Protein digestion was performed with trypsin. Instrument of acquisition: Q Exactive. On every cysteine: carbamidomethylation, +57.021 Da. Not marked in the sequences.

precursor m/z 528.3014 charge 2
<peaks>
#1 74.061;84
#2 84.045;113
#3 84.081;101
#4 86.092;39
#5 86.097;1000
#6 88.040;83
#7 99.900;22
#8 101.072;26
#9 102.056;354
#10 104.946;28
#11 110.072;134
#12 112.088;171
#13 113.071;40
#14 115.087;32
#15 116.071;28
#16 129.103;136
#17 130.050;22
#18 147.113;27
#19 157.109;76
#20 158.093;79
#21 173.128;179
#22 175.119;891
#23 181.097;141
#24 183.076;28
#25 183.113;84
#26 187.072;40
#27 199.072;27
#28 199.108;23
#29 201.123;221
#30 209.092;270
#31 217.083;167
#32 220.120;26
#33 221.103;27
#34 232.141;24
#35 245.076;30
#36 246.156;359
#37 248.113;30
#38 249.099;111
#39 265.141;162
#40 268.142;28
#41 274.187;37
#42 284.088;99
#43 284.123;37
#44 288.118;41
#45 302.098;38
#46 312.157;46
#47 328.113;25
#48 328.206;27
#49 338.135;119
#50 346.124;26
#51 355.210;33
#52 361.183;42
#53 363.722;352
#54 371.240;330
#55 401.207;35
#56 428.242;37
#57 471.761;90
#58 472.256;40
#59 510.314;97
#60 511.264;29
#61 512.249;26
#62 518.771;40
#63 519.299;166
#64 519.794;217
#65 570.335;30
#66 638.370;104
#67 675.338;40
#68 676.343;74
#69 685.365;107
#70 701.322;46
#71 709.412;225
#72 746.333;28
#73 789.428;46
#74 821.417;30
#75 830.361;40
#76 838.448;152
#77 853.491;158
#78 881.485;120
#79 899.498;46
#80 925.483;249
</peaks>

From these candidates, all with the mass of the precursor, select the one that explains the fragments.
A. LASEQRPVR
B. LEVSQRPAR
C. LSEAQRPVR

C; LSEAQRPVR. b and y ions matched in the spectrum: 8 for A, 4 for B and 11 for C.

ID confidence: confident, 99%
Interpreted peaks: 175.119 y1, 274.187 y2, 371.240 y3, 328.206 y5++, 363.722 y6++, 428.242 y7++, 471.761 y8++, 201.123 b2, 401.207 b4, 685.365 b6, 881.485 b8, 157.109 y1-H2O, 158.093 y1-NH3, 510.314 y4-NH3, 638.370 y5-NH3, 709.412 y6-NH3, 355.210 y6-NH3++, 838.448 y7-NH3, 925.483 y8-NH3, 183.113 b2-H2O, 312.157 b3-H2O, 173.128 a2, 853.491 a8, 519.299 precursor-H2O++, 519.794 precursor-NH3++, 199.072 internal SE-H2O, 217.083 internal SE, 288.118 internal SEA, 84.045 imm(E-H2O), 86.097 imm(L/I), 101.072 imm(Q), 102.056 imm(E), 112.088 imm(R-NH3)